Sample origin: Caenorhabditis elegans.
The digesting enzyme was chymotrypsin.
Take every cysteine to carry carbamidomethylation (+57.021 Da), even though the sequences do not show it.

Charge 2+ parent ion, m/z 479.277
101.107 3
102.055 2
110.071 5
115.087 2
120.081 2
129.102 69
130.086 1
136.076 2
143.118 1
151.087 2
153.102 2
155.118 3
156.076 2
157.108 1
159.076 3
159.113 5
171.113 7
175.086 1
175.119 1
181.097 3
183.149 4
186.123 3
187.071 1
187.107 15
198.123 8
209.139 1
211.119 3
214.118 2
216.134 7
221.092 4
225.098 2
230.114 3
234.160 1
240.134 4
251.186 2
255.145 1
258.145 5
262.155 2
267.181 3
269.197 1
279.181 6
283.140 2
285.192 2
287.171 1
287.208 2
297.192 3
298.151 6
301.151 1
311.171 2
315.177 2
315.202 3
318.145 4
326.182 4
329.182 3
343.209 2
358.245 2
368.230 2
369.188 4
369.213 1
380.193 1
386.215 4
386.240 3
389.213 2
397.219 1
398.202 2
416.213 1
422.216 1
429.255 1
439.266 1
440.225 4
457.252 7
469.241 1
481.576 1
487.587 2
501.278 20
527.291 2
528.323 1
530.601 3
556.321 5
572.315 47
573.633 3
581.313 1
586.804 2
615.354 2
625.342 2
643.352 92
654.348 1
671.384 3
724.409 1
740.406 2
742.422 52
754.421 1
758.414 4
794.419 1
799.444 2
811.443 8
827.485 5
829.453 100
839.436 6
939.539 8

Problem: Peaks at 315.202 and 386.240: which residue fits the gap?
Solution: Gap: 71.038 | Match: alanine (A) | Residue mass: 71.037

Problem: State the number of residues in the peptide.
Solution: Peptide length = 10 residues.

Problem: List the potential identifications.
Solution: KSVAASARPA
How sure: 99%

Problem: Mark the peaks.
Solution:
187.107 y2+
343.209 y3+
501.278 y5+
572.315 y6+
643.352 y7+
742.422 y8+
829.453 y9+
216.134 b2+
315.202 b3+
386.240 b4+
326.182 y3-NH3+
397.219 y4-NH3+
625.342 y7-H2O+
724.409 y8-H2O+
811.443 y9-H2O+
198.123 b2-H2O+
297.192 b3-H2O+
368.230 b4-H2O+
369.213 b4-NH3+
439.266 b5-H2O+
754.421 b8-NH3+
101.107 a1+
287.208 a3+
358.245 a4+
143.118 internal VA-CO
159.076 internal AS
171.113 internal VA
230.114 internal AAS
240.134 internal SVA-H2O
258.145 internal SVA
301.151 internal AASA
315.177 internal SAR
329.182 internal SVAA
386.215 internal ASAR